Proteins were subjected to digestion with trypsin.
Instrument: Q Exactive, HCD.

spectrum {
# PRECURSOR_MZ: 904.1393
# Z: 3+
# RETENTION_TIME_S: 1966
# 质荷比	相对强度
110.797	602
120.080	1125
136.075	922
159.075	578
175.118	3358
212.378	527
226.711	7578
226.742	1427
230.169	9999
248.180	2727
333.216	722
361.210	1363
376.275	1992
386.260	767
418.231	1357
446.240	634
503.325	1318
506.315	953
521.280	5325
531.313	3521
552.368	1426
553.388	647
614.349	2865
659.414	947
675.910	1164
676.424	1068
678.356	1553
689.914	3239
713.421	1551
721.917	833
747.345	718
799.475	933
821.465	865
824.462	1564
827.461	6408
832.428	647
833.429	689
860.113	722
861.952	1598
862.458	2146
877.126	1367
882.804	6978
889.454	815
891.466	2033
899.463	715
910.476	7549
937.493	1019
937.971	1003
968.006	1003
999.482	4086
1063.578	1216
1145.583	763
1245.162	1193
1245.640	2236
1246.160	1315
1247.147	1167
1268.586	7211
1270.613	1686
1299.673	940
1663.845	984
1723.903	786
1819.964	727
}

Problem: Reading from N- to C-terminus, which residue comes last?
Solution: Arginine (R)

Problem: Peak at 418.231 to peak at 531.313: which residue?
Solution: Measured gap 113.082 versus residue mass 113.084: a match to leucine or isoleucine (L/I).

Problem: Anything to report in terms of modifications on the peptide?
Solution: Yes, it has a TMT 6/10/11-plex tag on the N-terminus, oxidation on M4 and a TMT 6/10/11-plex tag on K9.

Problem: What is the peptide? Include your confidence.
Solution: (tmt)-MGLM(ox)VNPPK(tmt)PGDISYDQFAR
Match probability: 99%
Alternatives: n/a

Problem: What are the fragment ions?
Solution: tag ion = 230.169, y14++ = 910.476, y11 = 1268.586, p-CH4SO+++ = 882.804, b6-CH4SO = 827.461, y4 = 521.280, y8 = 999.482, b3 = 531.313, y1 = 175.118, b4-CH4SO = 614.349, y13++ iso1 = 862.458, b6 = 891.466, y13++ = 861.952, b4 = 678.356, b5-CH4SO = 713.421, internal PPK(tmt) = 552.368, b1 = 361.210, b2 = 418.231, a3 = 503.325, F immonium = 120.080, Y immonium = 136.075, internal PPK(tmt)PGD = 821.465, b9++ = 721.917, y14 = 1819.964, a1 = 333.216

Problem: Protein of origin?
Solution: Glutamate--glyoxylate aminotransferase 1 (GGAT1, Q9LR30), residues 335 to 354.

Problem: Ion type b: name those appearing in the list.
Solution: b1, b2, b3, b4, b6 and b9.

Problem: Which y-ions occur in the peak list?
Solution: y1, y4, y8, y11, y13 and y14.